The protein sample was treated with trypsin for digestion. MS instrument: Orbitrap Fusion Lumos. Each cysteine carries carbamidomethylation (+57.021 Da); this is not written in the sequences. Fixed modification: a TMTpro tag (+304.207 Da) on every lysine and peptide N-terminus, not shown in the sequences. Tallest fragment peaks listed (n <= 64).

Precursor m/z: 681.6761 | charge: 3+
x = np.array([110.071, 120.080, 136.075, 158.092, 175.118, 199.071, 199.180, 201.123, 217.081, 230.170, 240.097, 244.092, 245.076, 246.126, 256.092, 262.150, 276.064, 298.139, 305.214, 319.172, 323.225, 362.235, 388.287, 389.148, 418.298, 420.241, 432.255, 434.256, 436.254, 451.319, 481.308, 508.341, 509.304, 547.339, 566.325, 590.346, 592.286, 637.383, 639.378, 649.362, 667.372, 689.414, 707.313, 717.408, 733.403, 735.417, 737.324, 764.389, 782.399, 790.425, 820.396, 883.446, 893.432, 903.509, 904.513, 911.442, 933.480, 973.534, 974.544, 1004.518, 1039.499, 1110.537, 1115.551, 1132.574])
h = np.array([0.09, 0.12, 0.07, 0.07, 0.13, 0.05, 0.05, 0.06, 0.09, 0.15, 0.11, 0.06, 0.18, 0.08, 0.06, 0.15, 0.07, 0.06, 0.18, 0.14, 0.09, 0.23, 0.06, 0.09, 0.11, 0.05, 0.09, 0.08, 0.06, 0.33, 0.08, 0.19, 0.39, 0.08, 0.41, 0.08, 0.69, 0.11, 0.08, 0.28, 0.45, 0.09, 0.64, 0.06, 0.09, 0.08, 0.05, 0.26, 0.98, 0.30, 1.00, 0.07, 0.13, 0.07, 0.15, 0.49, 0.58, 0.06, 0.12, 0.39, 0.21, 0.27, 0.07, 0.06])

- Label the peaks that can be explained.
  y7: 820.396
b5: 782.399
y5: 592.286
y6: 707.313
y8: 933.480
b6: 911.442
b4: 667.372
b3: 566.325
b2: 509.304
y9: 1004.518
b4-H2O: 649.362
b8: 1110.537
b5-H2O: 764.389
b1: 362.235
b7: 1039.499
DE internal: 245.076
whole tag: 305.214
y2: 262.150
y3: 319.172
y1: 175.118
b6-H2O: 893.432
imm F: 120.080
TD internal: 217.081
y4: 432.255
IDC internal: 389.148
a2: 481.308
a4: 639.378
y10-NH3: 1115.551
DC internal: 276.064
y1-NH3: 158.092
a6: 883.446
y10: 1132.574
TD-H2O internal: 199.071

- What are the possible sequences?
  #1 GFGTDEQAIIDCLGSR - 0.99
Likely also present: EIADGLCLEVEGK/3 at m/z 681.04, with y1 451.319, y2 508.341, b2 547.339, y3 637.383, b4 733.403, b5 790.425, b6 903.509